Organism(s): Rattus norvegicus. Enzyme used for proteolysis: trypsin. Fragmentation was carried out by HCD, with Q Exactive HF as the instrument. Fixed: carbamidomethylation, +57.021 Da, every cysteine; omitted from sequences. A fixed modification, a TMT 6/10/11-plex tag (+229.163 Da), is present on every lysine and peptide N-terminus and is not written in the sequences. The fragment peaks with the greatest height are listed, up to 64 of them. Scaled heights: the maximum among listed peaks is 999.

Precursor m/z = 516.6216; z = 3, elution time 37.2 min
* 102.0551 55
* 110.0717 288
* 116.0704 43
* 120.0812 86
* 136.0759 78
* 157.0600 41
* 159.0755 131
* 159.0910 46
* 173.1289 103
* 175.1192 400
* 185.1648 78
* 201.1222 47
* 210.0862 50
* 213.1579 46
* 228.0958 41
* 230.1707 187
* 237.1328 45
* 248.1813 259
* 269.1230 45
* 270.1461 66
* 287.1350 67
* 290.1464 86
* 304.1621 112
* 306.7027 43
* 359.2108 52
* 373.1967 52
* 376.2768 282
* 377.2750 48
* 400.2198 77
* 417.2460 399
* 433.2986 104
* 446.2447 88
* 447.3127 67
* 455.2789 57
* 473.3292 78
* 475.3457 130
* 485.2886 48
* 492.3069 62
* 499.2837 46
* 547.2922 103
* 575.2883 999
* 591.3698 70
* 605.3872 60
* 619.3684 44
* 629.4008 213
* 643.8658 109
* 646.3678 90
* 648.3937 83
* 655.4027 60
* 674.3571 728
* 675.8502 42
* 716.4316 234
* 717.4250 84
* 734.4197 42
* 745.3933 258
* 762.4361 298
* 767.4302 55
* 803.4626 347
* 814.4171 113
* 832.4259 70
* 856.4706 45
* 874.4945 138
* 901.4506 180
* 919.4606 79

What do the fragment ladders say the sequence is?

The neutral mass calculated from the precursor m/z 516.6216 and charge 3+ is 1546.843 Da.

Reading the y ions from the C-terminus, with water plus a proton (19.018) as the start:
y1 175.1192: +156.1014 = R
y2 304.1621: +129.0429 = E
y3 417.2460: +113.0839 = L/I
y5 629.4008: +212.1548 = tentatively L/I + V, order unknown
y6 716.4316: +87.0308 = S
y7 803.4626: +87.0310 = S
y8 874.4945: +71.0319 = A
MH+ - last y ion: 673.36 = a gap, left open

From the N-terminus, the b series, with one proton (1.007) as its origin:
b1 359.2108: +358.2035 = E with the terminal +229.16
b2 446.2447: +87.0339 = S
b3 575.2883: +129.0436 = E
b4 674.3571: +99.0688 = V
b5 745.3933: +71.0362 = A
b6 832.4259: +87.0326 = S
b7 919.4606: +87.0347 = S

These steps get as far as ESEVASS<212.1548>LER, leaving the gaps open. I and L are not distinguished.

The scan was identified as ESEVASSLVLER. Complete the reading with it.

The gap of 212.1548 is LV, calculated 212.152.
Total: 1546.841 Da calculated, 1546.843 Da from the precursor.

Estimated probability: 0.99
Fragment ions: immonium E at 102.0551, int(AS) at 159.0755, int(SL-CO) at 173.1289, y1 at 175.1192, int(LV-CO) at 185.1648, int(SL) at 201.1222, int(LV) at 213.1579, cleaved tag at 230.1707, y2-NH3 at 287.1350, y2 at 304.1621, b1 at 359.2108, y3-NH3 at 400.2198, y3 at 417.2460, b2 at 446.2447, y4-NH3 at 499.2837, a3 at 547.2922, b3 at 575.2883, y5 at 629.4008, b4 at 674.3571, y6 at 716.4316, b5 at 745.3933, y7 at 803.4626, b6-H2O at 814.4171, b6 at 832.4259, y8 at 874.4945, b7-H2O at 901.4506, b7 at 919.4606